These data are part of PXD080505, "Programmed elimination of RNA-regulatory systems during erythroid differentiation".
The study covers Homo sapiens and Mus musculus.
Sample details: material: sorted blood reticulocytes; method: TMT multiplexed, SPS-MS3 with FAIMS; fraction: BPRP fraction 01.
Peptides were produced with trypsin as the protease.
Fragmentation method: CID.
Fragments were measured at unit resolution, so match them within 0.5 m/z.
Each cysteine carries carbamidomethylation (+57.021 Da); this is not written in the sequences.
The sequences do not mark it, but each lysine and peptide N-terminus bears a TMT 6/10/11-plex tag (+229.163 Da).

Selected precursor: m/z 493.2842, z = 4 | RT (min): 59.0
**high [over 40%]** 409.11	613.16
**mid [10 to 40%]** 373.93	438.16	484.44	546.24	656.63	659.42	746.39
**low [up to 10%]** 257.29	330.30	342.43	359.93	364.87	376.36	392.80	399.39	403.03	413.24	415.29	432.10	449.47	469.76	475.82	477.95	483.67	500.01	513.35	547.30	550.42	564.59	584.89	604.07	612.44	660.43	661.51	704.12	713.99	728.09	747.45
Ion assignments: y1 +K 376.36 | y2 +H 513.35 | y7++ 500.01 | y8++ +E 564.59 | y9++ +P 613.16 | y9+++ 409.11 | y10++ +S 656.63 | y10+++ 438.16 | b3 +AGG 415.29 | b4 +M 546.24 | b5 +L 659.42 | b6 +S 746.39 | b6++ 373.93 | a2 or b5++ 330.30 | b4 M+1 547.30 | b5 M+1 660.43 | b6 M+1 747.45
Peptide matches:
1) AGGMLSPETLTGIHK [firm, 99%]
Modified residues: only the fixed ones; Molecular formula: C81[13C]8H150N20[15N]2O25S; Precursor error: +0.2 ppm; Organism: Mus musculus